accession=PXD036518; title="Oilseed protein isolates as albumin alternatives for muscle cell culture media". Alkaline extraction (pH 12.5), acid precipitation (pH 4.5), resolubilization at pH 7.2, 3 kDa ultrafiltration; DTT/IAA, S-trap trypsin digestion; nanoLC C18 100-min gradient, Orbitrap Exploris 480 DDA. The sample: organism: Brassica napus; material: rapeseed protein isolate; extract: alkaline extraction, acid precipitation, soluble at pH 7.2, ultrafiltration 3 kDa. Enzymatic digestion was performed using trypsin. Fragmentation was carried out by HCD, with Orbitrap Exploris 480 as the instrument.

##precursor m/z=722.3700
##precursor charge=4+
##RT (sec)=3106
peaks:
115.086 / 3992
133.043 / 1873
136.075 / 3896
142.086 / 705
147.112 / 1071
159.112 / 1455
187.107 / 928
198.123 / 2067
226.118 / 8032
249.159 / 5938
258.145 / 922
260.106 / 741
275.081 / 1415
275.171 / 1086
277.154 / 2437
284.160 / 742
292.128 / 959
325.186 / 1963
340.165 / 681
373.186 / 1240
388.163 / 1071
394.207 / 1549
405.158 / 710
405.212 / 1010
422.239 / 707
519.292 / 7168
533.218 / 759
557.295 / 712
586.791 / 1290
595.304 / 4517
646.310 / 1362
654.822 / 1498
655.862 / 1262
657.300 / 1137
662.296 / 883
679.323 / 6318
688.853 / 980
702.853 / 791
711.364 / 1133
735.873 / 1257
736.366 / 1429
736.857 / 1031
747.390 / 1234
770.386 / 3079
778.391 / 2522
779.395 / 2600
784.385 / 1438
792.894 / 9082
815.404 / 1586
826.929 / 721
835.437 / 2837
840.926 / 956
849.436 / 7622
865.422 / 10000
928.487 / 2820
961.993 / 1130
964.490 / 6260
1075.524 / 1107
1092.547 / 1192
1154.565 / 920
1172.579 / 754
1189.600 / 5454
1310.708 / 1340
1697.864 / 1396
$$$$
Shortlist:
1. IYQTATHLPK[Carboxymethyl]VC[Carbamidomethyl]NIPQVSVC[Carbamidomethyl]PFQK [likely]
Measured neutral mass: 2885.451 Da
Fragment annotation: 865.422 is y7 | 792.894 is b13 2+ | 226.118 is internal PQ | 849.436 is b14 2+ | 519.292 is y4 | 679.323 is y5 | 964.490 is y8 | 249.159 is a2 | 1189.600 is y10 | 595.304 is y10 2+ | 136.075 is Y immonium | 770.386 is internal PK[Carboxymethyl]VC[Carbamidomethyl]NI | 928.487 is b8 | 778.391 is y6 | 277.154 is b2 | 198.123 is internal PQ-CO | 325.186 is internal NIP | 133.043 is C(cam) immonium | 815.404 is b7 | 159.112 is internal VS-CO | 784.385 is b13-NH3 2+ | 275.081 is internal C[Carbamidomethyl]N | 1697.864 is b14 | 1310.708 is b11 | 586.791 is y10-NH3 2+ | 655.862 is b11 2+ | 735.873 is b12 2+ | 373.186 is internal PFQ | 1092.547 is y9 | 657.300 is internal PK[Carboxymethyl]VC[Carbamidomethyl]N | 961.993 is b16 2+ | 1075.524 is y9-NH3 | 275.171 is y2 | 147.112 is y1 | 388.163 is internal C[Carbamidomethyl]NI | 405.212 is b3 | 292.128 is internal YQ | 840.926 is b14-NH3 2+ | 187.107 is internal VS | 258.145 is y2-NH3 | 662.296 is y5-NH3 | 533.218 is internal C[Carbamidomethyl]PFQ | 1172.579 is y10-NH3 | 284.160 is internal PK[Carboxymethyl] | 260.106 is internal VC[Carbamidomethyl] | 405.158 is internal C[Carbamidomethyl]PF | 422.239 is y3 | 340.165 is y5 2+